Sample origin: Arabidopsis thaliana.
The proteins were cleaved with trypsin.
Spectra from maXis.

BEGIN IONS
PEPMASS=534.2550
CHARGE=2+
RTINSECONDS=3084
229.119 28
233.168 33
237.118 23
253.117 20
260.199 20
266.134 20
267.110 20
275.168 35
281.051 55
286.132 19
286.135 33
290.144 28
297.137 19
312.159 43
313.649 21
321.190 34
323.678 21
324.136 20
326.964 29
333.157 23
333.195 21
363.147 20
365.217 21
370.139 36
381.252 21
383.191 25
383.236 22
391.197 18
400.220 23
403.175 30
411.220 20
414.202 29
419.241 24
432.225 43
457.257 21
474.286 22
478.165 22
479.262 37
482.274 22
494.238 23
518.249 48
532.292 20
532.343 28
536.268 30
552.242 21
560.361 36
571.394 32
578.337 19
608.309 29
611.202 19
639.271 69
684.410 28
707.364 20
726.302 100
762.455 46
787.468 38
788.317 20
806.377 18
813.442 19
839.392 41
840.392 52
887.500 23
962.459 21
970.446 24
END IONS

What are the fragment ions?
290.144 = y2 +DR, 552.242 = y4 +FD, 639.271 = y5 +S, 726.302 = y6 +S, 839.392 = y7 +L, 229.119 = b2 +DI, 411.220 = b4-H2O

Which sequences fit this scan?
DILSSFDDR 0.98

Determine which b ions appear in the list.
b2.